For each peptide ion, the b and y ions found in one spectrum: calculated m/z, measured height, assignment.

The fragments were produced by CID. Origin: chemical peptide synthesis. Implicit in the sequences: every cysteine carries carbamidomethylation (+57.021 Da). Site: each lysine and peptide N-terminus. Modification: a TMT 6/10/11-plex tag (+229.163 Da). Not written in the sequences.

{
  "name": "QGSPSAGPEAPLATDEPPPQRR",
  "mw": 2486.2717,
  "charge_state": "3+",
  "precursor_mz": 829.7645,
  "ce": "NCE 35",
  "MZ": [278.669,327.196,331.220,358.229,375.722,415.250,440.243,459.279,497.757,502.282,548.281,556.331,583.799,599.335,640.341,653.384,686.367,688.868,724.386,750.437,757.404,788.908,814.426,837.434,865.945,879.480,901.463,911.478,944.979,993.506,994.506,1037.022,1040.521,1065.532,1095.554,1111.558,1157.087,1166.591,1321.695,1376.728,1392.732,1447.765,1493.780,1608.807,1737.849],
  "abundance": [400,1000,100,500,10000,300,3899,100,400,1700,200,900,400,200,300,500,900,1400,4500,1500,900,700,5898,300,400,700,400,400,200,2900,600,400,2200,1300,200,1899,1000,2500,200,100,200,100,100,3101,2400],
  "ion": ["y4++","y5++","y2+","b1+","y6++","b2+","y7++","y3+","y8++","b3+","y9++","y4+","y10++","b4+","y11++","y5+","b5+","y12++","y13++","y6+","b6+","y14++","b7+","y15++","y16++","y7+","y17++","b8+","y18++","y19++","y8+","y20++","b9+","y21++","y9+","b10+","b21++","y10+","b12+","y12+","b13+","y13+","b14+","b15+","b16+"]
}

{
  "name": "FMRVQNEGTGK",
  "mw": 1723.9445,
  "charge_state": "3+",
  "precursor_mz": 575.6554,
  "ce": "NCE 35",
  "MZ": [332.694,376.276,377.239,433.297,446.257,503.279,508.279,531.293,534.345,567.800,591.366,596.311,609.344,646.835,674.864,675.345,720.409,763.449,834.452],
  "abundance": [1666,5000,2500,6665,2500,3333,1666,1666,4167,4167,10000,1666,833,5000,3333,2500,2500,1666,1666],
  "ion": ["b3++","y1+","b1+","y2+","b5++","b6++","b2+","y8++","y3+","b7++","y4+","b8++","y9++","b9++","y10++","b10++","y5+","b4+","y6+"]
}

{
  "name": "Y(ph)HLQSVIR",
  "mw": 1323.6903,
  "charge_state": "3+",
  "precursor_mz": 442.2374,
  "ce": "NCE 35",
  "MZ": [175.119,288.203,301.685,305.633,358.227,362.175,387.271,426.756,469.720,473.200,474.303,519.255,575.797,602.362,610.259,715.446,723.343],
  "abundance": [1200,800,100,4700,1000,2600,1100,8198,1000,300,10000,900,1000,6099,8101,1100,1801],
  "ion": ["y1+","y2+","y5++","b2++","y6++","b3++","y3+","y7++","b5++","b1+","y4+","b6++","b7++","y5+","b2+","y6+","b3+"]
}

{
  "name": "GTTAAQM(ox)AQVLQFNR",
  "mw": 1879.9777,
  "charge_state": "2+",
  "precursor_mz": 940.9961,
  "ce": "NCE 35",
  "MZ": [287.192,289.162,388.239,436.230,452.754,488.272,489.287,560.324,561.790,564.289,631.361,661.338,677.373,696.856,759.420,776.441,797.904,904.500,906.455,975.537,977.492,1105.551,1122.572,1204.619,1250.631,1317.703,1321.668,1392.705,1445.762,1493.753,1592.830,1594.801,1706.873],
  "abundance": [870,435,2610,4348,1740,435,7827,10000,2174,9131,10000,2610,10000,870,9565,5654,2174,6523,6523,6523,6089,5654,3914,6958,4348,6523,4783,3914,4783,2174,2174,1740,5220],
  "ion": ["b1+","y2+","b2+","y3+","y7++","y8++","b3+","b4+","y9++","y4+","b5+","y11++","y5+","y12++","b6+","y6+","y14++","y7+","b7+","y8+","b8+","b9+","y9+","b10+","y10+","b11+","y11+","y12+","b12+","y13+","b13+","y14+","b14+"]
}

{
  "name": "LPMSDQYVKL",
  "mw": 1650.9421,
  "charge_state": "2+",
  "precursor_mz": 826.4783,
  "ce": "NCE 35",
  "MZ": [343.254,440.307,489.360,571.348,588.428,655.355,658.380,751.492,760.931,773.406,879.550,901.465,994.577,1064.528,1081.609,1163.597,1212.650,1309.702],
  "abundance": [3601,100,1600,400,900,1700,300,900,4800,3601,3601,400,500,700,900,900,200,10000],
  "ion": ["b1+","b2+","y2+","b3+","y3+","y9++","b4+","y4+","b9++","b5+","y5+","b6+","y6+","b7+","y7+","b8+","y8+","y9+"]
}

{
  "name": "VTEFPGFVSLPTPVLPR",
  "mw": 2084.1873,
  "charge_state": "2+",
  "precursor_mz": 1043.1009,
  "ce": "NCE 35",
  "MZ": [329.239,385.256,430.286,490.300,559.329,581.377,690.406,706.397,763.940,779.477,803.450,860.472,892.561,979.594,1007.540,1078.662,1106.608,1193.640,1225.730,1282.752,1306.724,1379.805,1504.825,1526.873,1655.916,1700.946,1756.963,1814.030,1911.083],
  "abundance": [800,200,900,100,5200,800,100,4700,200,3401,300,700,900,2700,1300,1300,1400,1100,400,1000,1500,10000,500,2800,600,100,2200,400,100],
  "ion": ["b1+","y3+","b2+","y9++","b3+","y5+","y13++","b4+","y14++","y7+","b5+","b6+","y8+","y9+","b7+","y10+","b8+","b9+","y11+","y12+","b10+","y13+","b12+","y14+","y15+","b14+","y16+","b15+","b16+"]
}